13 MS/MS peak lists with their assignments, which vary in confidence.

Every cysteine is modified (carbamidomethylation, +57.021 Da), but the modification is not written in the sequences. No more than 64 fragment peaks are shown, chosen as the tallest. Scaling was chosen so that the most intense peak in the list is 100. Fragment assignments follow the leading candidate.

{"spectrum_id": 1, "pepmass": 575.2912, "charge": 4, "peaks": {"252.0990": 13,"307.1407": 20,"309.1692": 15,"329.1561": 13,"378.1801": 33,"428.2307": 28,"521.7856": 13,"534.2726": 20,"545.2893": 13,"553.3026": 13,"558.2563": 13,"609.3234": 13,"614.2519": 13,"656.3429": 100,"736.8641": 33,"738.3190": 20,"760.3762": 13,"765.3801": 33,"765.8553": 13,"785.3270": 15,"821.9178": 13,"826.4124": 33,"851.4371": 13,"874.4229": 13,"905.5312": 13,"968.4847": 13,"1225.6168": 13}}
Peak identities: 307.1407: y2; 378.1801: y3; 521.7856: y9^2; 736.8641: y13^2; 765.3801: y14^2; 821.9178: y15^2; 329.1561: b3; 428.2307: b4; 656.3429: b6
Match: GRDVLDLGCNVGHLTLSIACK, probability 90%

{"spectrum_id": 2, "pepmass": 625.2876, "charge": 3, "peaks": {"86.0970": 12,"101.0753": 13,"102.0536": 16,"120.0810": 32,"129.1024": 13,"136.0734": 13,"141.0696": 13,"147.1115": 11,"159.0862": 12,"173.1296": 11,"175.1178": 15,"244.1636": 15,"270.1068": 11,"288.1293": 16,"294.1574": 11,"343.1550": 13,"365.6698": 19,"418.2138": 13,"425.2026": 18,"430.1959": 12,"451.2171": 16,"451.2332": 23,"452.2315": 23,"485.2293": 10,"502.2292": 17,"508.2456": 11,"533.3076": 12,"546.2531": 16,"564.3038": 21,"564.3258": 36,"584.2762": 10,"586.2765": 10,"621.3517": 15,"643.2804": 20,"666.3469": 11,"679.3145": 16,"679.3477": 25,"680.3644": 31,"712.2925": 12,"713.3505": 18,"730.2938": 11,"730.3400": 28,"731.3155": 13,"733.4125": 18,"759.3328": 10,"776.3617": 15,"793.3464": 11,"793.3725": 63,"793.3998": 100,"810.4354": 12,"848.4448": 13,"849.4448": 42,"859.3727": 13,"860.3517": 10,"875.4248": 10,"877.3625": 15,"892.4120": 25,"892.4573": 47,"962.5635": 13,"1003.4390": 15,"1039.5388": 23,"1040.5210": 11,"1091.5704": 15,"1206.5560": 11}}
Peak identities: 175.1178: y1; 508.2456: y9^2; 502.2292: b4; 730.3400: b6; 859.3727: b7; 86.0970: imm(L/I); 102.0536: imm(E)
Match: VECLEVETTDVTGHER, probability 55%; else other, probability 45%

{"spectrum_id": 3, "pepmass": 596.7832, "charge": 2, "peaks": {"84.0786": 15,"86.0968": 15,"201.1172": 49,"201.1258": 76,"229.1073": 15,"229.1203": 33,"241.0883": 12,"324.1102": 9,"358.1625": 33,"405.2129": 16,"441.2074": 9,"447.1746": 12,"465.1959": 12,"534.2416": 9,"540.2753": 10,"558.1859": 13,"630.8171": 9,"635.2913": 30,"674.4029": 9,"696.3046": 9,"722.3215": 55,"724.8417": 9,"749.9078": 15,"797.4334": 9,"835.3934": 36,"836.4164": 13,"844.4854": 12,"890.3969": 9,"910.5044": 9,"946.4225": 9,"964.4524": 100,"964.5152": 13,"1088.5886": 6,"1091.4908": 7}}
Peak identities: 534.2416: y4; 635.2913: y5; 722.3215: y6; 835.3934: y7; 964.4524: y8; 229.1203: b2; 358.1625: b3; 540.2753: b5-H2O; 201.1258: a2; 447.1746: STEE internal; 86.0968: imm(L/I)
Match: DIEISTEEEK, probability 99%

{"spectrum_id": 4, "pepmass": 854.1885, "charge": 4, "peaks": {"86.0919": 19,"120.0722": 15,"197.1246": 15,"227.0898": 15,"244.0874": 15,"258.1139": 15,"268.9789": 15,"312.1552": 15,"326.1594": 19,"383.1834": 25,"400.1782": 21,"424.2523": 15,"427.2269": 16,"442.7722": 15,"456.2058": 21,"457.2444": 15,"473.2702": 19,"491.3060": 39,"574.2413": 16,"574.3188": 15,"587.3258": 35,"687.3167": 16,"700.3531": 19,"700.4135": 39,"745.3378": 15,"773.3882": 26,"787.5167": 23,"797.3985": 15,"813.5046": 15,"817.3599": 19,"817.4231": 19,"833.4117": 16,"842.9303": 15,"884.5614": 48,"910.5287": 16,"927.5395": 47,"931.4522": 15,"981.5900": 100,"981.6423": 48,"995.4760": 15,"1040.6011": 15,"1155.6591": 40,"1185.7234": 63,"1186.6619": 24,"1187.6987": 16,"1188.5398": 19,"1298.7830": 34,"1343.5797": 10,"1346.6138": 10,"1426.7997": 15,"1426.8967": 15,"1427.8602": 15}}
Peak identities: 787.5167: y7; 884.5614: y8; 981.5900: y9; 491.3060: y9^2; 1298.7830: y12; 687.3167: b7; 1343.5797: b14; 995.4760: b11-H2O
Match: LCADGAVGPATNESPGIDYVQIGFPPLLSIVSR, probability 60%; else other, probability 40%

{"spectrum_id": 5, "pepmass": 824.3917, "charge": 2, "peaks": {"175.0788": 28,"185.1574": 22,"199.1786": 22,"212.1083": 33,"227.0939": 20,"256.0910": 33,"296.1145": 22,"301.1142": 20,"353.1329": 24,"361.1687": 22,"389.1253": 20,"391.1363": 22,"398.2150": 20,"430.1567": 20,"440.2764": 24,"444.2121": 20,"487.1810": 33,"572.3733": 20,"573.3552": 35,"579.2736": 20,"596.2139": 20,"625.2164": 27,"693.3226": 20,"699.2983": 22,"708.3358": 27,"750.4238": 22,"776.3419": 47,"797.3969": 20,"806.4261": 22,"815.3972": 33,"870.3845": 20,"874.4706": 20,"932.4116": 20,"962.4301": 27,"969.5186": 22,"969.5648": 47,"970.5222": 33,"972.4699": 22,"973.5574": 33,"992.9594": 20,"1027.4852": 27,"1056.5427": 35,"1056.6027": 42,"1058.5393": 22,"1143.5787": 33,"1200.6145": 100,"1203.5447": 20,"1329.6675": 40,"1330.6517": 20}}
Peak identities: 572.3733: y5; 969.5648: y8; 1056.6027: y9; 1200.6145: y11; 1329.6675: y12; 301.1142: b4-H2O; 430.1567: b5-H2O; 487.1810: b6-H2O; 815.3972: p-H2O^2
Match: SSGSEGSSPNWLQALK, probability 90%

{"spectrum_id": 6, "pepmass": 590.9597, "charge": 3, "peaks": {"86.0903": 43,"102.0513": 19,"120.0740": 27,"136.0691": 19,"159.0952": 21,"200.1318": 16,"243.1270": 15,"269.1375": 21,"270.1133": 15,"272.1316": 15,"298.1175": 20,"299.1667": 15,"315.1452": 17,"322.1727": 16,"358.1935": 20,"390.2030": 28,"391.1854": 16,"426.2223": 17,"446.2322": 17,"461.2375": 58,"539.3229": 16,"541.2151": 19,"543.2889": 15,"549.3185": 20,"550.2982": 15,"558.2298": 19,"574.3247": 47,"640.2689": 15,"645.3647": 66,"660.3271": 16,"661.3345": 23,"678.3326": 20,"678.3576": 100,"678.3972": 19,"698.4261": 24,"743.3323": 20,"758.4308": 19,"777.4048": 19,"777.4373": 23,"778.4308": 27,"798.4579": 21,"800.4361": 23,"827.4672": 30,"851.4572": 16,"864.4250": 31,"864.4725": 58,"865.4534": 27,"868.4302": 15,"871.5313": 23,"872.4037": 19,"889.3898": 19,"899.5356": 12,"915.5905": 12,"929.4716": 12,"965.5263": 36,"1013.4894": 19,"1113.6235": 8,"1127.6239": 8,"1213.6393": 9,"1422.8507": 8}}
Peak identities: 549.3185: y4; 678.3576: y5; 777.4373: y6; 864.4725: y7; 965.5263: y8; 1213.6393: y10; 315.1452: b2; 558.2298: b4; 661.3345: y5-NH3; 298.1175: b2-NH3; 541.2151: b4-NH3; 889.3898: b7-H2O; 159.0952: imm(W)
Match: QWQDFTTSVENLFR, probability 90%

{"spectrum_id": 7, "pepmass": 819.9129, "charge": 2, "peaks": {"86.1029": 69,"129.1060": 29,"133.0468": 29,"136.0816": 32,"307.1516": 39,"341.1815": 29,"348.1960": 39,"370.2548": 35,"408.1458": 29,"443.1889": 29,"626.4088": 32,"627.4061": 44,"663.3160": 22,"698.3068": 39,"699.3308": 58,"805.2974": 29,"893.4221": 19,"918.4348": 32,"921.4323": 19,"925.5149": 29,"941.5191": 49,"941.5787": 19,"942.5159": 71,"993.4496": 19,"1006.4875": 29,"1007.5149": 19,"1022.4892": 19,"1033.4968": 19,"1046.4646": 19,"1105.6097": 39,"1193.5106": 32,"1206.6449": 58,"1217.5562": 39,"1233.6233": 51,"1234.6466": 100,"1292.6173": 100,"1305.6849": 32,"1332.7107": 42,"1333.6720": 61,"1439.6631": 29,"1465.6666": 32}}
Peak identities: 698.3068: y5; 626.4088: b6; 1233.6233: b11; 1332.7107: b12
Match: RGVVTLLSDYEVCK, probability 90%

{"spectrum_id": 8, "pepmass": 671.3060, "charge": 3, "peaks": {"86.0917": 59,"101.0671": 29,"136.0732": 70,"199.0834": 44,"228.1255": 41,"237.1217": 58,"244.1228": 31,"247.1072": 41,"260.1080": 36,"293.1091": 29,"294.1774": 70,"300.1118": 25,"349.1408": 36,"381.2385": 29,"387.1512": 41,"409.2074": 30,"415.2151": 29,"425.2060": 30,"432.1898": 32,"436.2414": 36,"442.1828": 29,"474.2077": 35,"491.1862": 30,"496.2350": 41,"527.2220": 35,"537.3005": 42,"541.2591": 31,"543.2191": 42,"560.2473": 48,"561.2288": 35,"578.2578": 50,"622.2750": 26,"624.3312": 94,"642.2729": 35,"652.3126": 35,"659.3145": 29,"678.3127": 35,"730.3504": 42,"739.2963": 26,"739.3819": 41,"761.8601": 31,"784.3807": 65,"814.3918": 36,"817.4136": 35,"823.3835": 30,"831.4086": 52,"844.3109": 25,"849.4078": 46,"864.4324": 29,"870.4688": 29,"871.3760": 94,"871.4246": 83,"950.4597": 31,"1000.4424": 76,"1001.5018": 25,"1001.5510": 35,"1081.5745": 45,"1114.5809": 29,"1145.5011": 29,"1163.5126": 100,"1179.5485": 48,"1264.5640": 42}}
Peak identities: 294.1774: y2; 537.3005: y5; 624.3312: y6; 784.3807: y7; 1000.4424: y9; 1163.5126: y10; 1264.5640: y11; 578.2578: b5; 849.4078: b8; 1145.5011: y10-H2O; 823.3835: y15-H2O^2; 560.2473: b5-H2O; 561.2288: b5-NH3; 659.3145: b6-H2O; 730.3504: b7-H2O; 831.4086: b8-H2O; 136.0732: imm(Y)
Match: QYGQTVATYESCSTAAFK, probability 90%

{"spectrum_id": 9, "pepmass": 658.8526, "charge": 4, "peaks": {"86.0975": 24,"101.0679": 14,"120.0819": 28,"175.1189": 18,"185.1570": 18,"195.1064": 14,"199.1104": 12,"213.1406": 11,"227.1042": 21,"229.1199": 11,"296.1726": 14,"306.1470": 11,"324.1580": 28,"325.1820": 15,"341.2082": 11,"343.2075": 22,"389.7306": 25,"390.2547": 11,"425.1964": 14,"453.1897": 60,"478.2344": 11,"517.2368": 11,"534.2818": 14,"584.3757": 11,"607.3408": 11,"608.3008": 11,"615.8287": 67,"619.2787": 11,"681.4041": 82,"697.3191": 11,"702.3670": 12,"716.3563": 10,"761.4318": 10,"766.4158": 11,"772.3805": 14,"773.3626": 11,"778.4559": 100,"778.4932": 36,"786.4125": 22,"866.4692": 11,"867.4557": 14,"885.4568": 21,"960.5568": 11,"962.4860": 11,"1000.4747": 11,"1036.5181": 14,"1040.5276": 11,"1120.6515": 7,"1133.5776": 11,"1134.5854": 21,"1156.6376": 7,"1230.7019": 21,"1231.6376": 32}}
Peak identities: 175.1189: y1; 343.2075: y3; 681.4041: y6; 341.2082: y6^2; 778.4559: y7; 389.7306: y7^2; 1133.5776: y10; 615.8287: y11^2; 772.3805: b8; 885.4568: b9; 1156.6376: b12; 761.4318: y7-NH3; 867.4557: b9-H2O; 227.1042: PE internal; 306.1470: SAF internal; 86.0975: imm(L/I); 120.0819: imm(F)
Match: LVAGSTDQLLSAFVPPEEPPLQPAR, probability 90%

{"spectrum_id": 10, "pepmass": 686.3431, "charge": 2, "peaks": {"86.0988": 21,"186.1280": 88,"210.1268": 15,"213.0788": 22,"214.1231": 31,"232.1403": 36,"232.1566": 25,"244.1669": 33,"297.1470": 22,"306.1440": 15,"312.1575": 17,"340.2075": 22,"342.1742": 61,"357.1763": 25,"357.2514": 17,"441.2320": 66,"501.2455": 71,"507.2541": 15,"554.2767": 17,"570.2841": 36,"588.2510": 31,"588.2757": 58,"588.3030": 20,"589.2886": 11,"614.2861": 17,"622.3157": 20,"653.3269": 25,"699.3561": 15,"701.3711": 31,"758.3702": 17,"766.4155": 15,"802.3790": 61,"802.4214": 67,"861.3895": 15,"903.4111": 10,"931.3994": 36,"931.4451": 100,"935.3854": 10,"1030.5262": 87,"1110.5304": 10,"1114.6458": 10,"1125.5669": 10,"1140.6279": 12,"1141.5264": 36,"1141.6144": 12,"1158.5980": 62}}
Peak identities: 232.1403: y2; 501.2455: y5; 588.2757: y6; 701.3711: y7; 802.4214: y8; 931.4451: y9; 441.2320: b4; 570.2841: b5; 342.1742: y7-H2O^2; 653.3269: b6-H2O; 766.4155: b7-H2O; 86.0988: imm(L/I)
Match: (+42.01)-GVEIETISPGDGR, probability 99%

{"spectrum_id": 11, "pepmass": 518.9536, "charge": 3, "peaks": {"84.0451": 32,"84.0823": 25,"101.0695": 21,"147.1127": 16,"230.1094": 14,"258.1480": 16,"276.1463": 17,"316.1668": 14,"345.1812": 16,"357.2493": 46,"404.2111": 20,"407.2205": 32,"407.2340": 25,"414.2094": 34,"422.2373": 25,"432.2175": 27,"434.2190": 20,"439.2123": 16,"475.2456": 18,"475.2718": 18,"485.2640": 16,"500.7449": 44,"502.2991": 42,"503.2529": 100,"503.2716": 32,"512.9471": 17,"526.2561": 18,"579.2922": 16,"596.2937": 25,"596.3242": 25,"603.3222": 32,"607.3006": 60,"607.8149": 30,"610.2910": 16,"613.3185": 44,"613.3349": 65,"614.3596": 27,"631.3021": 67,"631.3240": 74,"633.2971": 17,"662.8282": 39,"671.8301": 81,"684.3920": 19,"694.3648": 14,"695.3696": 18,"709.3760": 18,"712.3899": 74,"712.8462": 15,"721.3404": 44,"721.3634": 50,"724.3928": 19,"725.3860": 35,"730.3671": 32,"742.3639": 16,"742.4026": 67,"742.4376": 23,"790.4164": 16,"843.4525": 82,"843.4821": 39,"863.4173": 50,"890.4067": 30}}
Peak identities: 147.1127: y1; 357.2493: y3; 614.3596: y5; 742.4026: y6; 843.4525: y7; 422.2373: y7^2; 485.2640: b4; 613.3349: b5; 712.3899: b6; 407.2205: b7^2; 724.3928: y6-H2O; 725.3860: y6-NH3; 596.2937: b5-NH3; 695.3696: b6-NH3; 512.9471: p-H2O^3; 84.0451: imm(E-H2O); 101.0695: imm(Q)
Match: KLNEQVTQEQPLK, probability 99%

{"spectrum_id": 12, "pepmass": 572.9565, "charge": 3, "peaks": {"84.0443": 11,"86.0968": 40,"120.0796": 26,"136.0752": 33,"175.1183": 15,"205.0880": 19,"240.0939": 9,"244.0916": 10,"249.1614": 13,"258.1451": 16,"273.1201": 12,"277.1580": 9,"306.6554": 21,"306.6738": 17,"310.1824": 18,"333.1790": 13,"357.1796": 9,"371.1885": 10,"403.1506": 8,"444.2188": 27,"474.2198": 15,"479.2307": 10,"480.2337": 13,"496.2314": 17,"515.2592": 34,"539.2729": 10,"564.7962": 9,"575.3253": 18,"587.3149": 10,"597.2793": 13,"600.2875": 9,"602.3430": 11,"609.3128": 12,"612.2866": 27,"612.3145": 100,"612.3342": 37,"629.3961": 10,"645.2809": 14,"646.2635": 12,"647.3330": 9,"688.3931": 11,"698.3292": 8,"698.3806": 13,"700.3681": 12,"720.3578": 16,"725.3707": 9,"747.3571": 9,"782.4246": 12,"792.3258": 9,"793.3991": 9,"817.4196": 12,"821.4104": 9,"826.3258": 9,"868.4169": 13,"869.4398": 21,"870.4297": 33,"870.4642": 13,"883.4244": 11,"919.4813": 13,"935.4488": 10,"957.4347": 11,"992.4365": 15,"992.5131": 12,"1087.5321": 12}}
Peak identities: 175.1183: y1; 444.2188: y4; 515.2592: y5; 612.3145: y6; 306.6554: y6^2; 782.4246: y8; 869.4398: y9; 935.4488: b9; 273.1201: y2-NH3; 821.4104: y16-H2O^2; 1087.5321: b11-H2O; 258.1451: LSG internal; 84.0443: imm(E-H2O); 86.0968: imm(L/I); 120.0796: imm(F)
Match: GFLNSSELSGLPAGPDR, probability 90%

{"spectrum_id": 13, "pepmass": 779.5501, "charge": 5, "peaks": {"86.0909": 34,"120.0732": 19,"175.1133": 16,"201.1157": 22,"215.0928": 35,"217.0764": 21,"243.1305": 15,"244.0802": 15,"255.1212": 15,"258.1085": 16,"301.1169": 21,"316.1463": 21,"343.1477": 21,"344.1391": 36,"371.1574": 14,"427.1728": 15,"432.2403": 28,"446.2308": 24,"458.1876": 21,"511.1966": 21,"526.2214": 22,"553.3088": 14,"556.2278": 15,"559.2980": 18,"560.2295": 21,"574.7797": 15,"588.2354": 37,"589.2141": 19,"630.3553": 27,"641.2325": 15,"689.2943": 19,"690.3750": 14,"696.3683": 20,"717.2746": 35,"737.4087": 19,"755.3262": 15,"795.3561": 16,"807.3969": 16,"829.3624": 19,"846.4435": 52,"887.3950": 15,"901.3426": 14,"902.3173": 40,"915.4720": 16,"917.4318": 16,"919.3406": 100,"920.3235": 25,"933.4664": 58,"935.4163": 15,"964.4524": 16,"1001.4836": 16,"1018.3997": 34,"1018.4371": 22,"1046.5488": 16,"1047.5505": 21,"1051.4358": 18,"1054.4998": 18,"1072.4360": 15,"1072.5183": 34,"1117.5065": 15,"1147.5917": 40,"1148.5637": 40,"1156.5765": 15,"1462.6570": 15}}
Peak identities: 432.2403: y4; 935.4163: y8; 964.4524: y17^2; 588.2354: b5; 717.2746: b6; 919.3406: b8; 1018.3997: b9; 887.3950: y16-NH3^2; 901.3426: b8-H2O; 902.3173: b8-NH3
Match: RDDSNESDVVESLDEIYHTGTFAQIHEMQDLGDK, probability 60%; else other, probability 40%

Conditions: The sample is from Homo sapiens. Tryptic digest of 4 µg cell lysate injected directly onto a 2 m, 100 µm i.d. monolithic silica C18 capillary column; 8 h gradient at 500 nL/min; TripleTOF 5600; triplicate measurements. The peptides come from proteins digested with trypsin. Recorded on TripleTOF 5600.